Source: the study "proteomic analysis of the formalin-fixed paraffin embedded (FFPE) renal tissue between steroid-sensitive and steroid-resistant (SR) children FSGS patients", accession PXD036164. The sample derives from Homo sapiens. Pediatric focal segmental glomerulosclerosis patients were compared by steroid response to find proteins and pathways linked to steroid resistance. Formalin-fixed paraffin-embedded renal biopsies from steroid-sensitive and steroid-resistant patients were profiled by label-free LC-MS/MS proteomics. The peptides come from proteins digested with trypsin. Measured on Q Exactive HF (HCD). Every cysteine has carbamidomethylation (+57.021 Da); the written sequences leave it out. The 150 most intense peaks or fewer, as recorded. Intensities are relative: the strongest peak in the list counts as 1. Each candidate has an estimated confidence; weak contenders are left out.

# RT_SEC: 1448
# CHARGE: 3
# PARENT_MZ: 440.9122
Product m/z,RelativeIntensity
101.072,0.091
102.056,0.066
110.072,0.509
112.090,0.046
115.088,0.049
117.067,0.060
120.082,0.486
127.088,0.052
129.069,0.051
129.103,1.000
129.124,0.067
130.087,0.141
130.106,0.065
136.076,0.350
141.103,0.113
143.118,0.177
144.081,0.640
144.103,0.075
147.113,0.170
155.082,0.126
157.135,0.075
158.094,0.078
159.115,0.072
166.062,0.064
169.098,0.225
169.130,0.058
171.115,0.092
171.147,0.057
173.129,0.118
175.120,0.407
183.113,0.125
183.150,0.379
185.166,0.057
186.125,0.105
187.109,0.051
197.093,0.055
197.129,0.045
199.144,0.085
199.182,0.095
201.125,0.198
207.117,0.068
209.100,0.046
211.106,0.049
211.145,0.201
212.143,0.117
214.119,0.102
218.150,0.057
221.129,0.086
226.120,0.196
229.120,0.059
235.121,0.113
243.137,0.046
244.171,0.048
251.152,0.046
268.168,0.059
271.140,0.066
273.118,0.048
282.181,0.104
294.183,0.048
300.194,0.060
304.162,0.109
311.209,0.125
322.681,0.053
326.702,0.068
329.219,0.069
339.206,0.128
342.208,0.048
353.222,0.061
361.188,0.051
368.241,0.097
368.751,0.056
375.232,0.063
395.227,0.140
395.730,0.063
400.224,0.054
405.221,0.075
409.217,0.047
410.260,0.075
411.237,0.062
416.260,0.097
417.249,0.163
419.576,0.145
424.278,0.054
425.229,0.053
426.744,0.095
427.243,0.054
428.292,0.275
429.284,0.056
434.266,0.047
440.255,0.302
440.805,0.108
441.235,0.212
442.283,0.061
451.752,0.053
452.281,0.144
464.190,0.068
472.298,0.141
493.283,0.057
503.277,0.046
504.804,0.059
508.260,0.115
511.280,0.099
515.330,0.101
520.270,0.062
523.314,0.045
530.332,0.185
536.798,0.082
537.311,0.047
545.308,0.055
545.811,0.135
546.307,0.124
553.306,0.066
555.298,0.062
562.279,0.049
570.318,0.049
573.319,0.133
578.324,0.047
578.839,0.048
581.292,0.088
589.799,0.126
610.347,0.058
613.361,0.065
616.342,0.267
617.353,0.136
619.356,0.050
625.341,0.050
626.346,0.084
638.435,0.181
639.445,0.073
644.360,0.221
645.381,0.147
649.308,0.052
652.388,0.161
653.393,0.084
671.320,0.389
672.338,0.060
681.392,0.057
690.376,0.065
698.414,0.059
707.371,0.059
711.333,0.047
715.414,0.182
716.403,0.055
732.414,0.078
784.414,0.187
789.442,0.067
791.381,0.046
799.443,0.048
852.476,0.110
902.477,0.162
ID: TFRPAAM[+15.9949]LIER (confident)
Modifications: oxidation on M7
Theoretical neutral mass: 1319.7020 Da
Bonds covered: 9 of 10
Source protein: Laminin subunit beta-1 (LAMB1, P07942)
Protein positions: 142-152
Organism: Homo sapiens
Residues the ladder does not order: P4-A5
Annotation:
m/z 102.056: E immonium
m/z 120.082: F immonium
m/z 158.094: y1-17
m/z 175.120: y1
m/z 221.129: a2
m/z 304.162: y2
m/z 322.681: b6^2
m/z 400.224: y3-17
m/z 405.221: b3
m/z 417.249: y3
m/z 419.576: parent-64^3
m/z 504.804: y9-64^2
m/z 530.332: y4
m/z 536.798: y9^2
m/z 555.298: b5-18
m/z 573.319: b5
m/z 610.347: y10^2
m/z 626.346: b6-18
m/z 644.360: b6
m/z 791.381: b7